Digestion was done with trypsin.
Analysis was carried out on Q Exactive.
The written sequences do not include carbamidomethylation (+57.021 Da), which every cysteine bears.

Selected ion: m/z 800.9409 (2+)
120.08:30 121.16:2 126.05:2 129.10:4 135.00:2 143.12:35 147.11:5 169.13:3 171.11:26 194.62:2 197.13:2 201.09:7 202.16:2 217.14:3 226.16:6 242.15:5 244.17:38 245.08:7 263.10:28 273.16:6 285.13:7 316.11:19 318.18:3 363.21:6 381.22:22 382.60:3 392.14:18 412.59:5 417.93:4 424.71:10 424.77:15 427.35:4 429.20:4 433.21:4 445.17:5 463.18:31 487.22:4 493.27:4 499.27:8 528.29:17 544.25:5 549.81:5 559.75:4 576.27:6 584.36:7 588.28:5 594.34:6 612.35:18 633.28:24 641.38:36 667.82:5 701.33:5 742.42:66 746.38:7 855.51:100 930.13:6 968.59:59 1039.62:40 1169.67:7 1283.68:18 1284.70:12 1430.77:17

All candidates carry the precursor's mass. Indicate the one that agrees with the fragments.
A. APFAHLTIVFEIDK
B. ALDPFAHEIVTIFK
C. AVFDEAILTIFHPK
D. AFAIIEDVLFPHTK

Candidate C. Matched b and y ions by option: 1 for A, 1 for B, 15 for C and 2 for D.

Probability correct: 99%
Annotation:
y1 147.11
y2 244.17
y3 381.22
y4 528.29
y5 641.38
y6 742.42
y7 855.51
y8 968.59
y9 1039.62
y12 1430.77
b2 171.11
b3 318.18
b4 433.21
b6 633.28
b7 746.38
y1-H2O 129.10
y2-H2O 226.16
y3-H2O 363.21
b5-H2O 544.25
a2 143.12
internal EA 201.09
internal DE 245.08
internal FD 263.10
internal FH 285.13
internal DEA 316.11
internal FDE 392.14
internal FDEA 463.18
internal TIFH 499.27